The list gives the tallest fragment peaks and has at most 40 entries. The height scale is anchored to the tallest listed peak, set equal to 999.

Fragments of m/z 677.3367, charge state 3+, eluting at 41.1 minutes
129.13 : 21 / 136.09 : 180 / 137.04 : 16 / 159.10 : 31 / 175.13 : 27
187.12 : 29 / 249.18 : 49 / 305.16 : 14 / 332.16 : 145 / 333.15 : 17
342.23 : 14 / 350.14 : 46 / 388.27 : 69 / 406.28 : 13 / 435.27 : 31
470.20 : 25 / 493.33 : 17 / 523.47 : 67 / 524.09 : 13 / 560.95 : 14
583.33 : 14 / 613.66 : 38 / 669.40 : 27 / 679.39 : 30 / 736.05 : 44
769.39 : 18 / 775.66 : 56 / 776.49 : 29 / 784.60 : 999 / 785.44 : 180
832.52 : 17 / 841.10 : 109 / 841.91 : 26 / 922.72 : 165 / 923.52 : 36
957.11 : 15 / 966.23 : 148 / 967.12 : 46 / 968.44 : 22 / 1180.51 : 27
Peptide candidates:
- VSYIPDEQIAQGPEN(deam)GRR, 0.80
- VSYIPDEQIAQ(deam)GPENGRR, 0.05
Source protein: Insulin-like growth factor 2 mRNA-binding protein 1 (IGF2BP1, Q9NZI8) | Residues: 151-168 | Organism: Homo sapiens
Assignments (first sequence):
136.09,immonium Y
159.10,a2+
175.13,y1+
187.12,b2+
332.16,b3-H2O+
350.14,b3+
388.27,y3+
435.27,a4+
669.40,y12-H2O++
736.05,y13++
784.60,y14++
841.10,y15++
922.72,y16++
966.23,y17++
968.44,y9-NH3+

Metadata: The sample comes from Homo sapiens. Sample conditions: strain: HEK293T; material: cells; extract: GFP-Trap immunoprecipitate, on-bead tryptic digest. Proteins were proteolysed with trypsin. Instrument = Orbitrap Fusion; fragmentation = HCD. The fragment scans are low resolution (about ±0.5 m/z).